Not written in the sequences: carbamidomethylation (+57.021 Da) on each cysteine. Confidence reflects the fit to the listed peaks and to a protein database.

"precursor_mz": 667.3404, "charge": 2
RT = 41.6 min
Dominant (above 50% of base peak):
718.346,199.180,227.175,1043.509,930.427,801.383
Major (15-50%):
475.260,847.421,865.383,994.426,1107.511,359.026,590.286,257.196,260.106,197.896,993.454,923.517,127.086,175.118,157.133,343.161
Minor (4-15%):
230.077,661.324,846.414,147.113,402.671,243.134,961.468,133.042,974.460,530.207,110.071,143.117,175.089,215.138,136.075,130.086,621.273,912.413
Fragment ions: 175.12 y1 +R, 475.26 y4 +SNV, 590.29 y5 +D, 661.32 y6 +A, 718.35 y7 +G, 865.38 y8 +M(+15.99), 994.43 y9 +E, 1107.51 y10 +L, 227.18 b2 +LL, 801.38 y8-CH4SO, 930.43 y9-CH4SO, 1043.51 y10-CH4SO, 199.18 a2, 215.14 internal LE-CO, 243.13 internal LE
Peptide candidates:
#1 LLLEM(+15.99)GADSNVR	0.99
Mods: oxidation on M5
Chemical formula: C55H96N16O20S
Intensity explained: 64%
Bond coverage: 8 of 11
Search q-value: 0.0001

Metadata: The sample analysed here came from Schistosoma mansoni. Conditions of this sample: material: esophageal fragment of adult worm; time: adult, 45 days after mouse infection. Enzymatic digestion was performed using trypsin. MS/MS acquired on Q Exactive HF.